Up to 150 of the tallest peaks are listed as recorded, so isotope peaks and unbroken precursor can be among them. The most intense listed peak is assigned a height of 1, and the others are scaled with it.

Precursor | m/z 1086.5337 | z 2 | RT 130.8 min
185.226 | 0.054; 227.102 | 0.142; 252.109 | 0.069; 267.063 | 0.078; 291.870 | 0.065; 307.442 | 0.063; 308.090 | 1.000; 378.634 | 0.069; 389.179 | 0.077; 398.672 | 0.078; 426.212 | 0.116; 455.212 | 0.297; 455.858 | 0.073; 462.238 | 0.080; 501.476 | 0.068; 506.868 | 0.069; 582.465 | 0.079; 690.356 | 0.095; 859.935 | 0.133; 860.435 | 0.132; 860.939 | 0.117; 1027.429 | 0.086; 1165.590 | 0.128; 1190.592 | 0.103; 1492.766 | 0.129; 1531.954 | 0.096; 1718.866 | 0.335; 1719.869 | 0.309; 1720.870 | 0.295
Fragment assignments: 455.212 int PEID; 462.238 y3; 690.356 y5; 859.935 y14^2; 860.435 y14^2 13C; 860.939 y14^2 13C2; 1165.590 y9; 1492.766 y12; 1718.866 y14; 1719.869 y14 13C; 1720.870 y14 13C2
Hits:
1. (pyro)-QWGVPEIDVFQTVDLWEK [90%]
Modifications: cyclisation to pyroglutamate on the N-terminus | Formula: C103H146N22O30 | Explained intensity: 46% | Bond coverage: 5 of 17 | Order taken from the database: Q1-V4, P5-E6, I7-V9, F10-V13, D14-L15, W16-K18

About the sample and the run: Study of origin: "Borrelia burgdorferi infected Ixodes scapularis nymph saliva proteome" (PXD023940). Sample conditions: organism: Ixodes scapularis; material: saliva. The digest was prepared with trypsin. The instrument in this experiment was Q Exactive.